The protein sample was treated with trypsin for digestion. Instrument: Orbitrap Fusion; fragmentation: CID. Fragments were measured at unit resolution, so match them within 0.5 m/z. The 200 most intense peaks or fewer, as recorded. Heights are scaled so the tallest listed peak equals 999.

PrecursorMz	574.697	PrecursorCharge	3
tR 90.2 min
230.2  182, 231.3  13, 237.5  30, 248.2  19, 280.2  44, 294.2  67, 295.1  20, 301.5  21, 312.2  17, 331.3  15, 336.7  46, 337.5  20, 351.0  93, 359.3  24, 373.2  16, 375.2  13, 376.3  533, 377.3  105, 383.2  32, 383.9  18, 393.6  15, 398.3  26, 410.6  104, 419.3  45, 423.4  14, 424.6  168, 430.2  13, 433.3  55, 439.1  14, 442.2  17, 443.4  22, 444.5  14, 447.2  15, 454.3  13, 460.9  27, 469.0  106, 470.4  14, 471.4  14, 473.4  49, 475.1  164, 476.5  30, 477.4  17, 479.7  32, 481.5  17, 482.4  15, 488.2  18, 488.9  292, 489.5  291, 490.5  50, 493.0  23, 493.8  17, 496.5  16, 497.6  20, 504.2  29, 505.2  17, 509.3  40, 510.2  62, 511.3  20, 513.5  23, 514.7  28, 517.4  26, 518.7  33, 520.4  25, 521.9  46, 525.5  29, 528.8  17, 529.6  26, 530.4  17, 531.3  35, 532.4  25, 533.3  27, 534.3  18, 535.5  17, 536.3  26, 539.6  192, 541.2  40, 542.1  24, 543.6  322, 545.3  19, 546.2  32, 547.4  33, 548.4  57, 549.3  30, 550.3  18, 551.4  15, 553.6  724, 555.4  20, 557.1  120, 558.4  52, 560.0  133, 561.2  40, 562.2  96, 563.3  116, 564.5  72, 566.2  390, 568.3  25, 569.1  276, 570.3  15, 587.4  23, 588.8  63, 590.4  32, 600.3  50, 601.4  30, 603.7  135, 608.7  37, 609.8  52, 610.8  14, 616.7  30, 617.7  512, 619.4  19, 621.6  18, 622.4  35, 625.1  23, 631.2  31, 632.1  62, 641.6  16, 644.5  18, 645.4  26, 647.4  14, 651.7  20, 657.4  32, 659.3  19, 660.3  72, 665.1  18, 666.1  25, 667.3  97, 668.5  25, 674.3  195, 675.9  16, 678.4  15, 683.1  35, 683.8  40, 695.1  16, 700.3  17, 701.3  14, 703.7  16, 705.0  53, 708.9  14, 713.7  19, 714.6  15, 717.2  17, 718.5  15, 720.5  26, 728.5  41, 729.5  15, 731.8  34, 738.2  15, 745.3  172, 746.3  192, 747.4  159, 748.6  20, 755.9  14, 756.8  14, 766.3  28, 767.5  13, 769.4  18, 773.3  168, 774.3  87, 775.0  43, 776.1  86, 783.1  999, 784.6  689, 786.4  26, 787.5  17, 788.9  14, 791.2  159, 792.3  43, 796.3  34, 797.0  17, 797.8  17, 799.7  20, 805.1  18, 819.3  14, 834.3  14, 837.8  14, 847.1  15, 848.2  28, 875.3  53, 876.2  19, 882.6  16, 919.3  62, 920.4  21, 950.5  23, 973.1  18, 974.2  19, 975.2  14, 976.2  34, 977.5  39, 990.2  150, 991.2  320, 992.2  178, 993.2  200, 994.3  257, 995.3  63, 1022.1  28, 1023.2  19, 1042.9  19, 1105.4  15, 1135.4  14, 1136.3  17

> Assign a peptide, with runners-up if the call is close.
[TMT6plex]-K[TMT6plex]LFEEQLK[TMT6plex], probability 0.99

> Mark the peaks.
376.3 (y1) | 489.5 (y2) | 746.3 (y4) | 587.4 (b1) | 351.0 (b2++) | 424.6 (b3++) | 488.9 (b4++) | 553.6 (b5++) | 674.3 (b7++) | 617.7 (b6++ or y3) | 377.3 (y1 isotope) | 490.5 (y2 isotope)

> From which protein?
Tyrosine-protein phosphatase non-receptor type 23 (PTPN23, Q9H3S7), residues 600 to 607.

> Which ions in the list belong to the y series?
y1, y2 and y4.

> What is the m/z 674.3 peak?
m/z 674.3 is due to b7++, that is, the first 7 residues (KLFEEQL), charge 2+.

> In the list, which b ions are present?
b1, b2, b3, b4, b5 and b7.